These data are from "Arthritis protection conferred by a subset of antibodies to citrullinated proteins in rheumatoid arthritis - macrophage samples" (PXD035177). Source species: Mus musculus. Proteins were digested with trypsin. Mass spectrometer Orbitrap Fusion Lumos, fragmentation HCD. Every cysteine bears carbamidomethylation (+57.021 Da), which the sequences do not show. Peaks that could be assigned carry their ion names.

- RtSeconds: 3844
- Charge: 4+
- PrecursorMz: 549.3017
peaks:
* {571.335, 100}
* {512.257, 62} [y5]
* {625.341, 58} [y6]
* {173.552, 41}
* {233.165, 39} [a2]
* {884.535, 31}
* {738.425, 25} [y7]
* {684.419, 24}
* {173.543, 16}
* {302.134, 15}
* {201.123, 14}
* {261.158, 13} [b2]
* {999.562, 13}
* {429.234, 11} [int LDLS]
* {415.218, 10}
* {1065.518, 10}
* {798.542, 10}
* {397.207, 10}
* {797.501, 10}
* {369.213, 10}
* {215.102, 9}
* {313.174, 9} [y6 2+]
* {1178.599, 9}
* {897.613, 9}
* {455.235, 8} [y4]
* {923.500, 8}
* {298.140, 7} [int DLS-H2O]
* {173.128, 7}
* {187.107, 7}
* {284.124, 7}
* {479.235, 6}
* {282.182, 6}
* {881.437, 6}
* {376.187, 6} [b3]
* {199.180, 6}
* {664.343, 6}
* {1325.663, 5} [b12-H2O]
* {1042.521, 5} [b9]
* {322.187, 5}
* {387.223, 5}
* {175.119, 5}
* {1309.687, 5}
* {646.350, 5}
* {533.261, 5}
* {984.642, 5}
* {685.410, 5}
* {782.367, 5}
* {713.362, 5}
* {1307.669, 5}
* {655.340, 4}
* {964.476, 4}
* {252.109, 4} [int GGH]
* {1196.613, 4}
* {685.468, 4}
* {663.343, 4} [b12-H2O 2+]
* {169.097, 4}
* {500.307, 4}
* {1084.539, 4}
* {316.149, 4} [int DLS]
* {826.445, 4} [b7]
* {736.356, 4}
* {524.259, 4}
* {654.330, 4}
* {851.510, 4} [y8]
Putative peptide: FLDLSLHDTVTTLILGGHNK [90%]
Modified residues: none; Mass error: -0.8 ppm; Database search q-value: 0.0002; Measured neutral mass: 2193.178 Da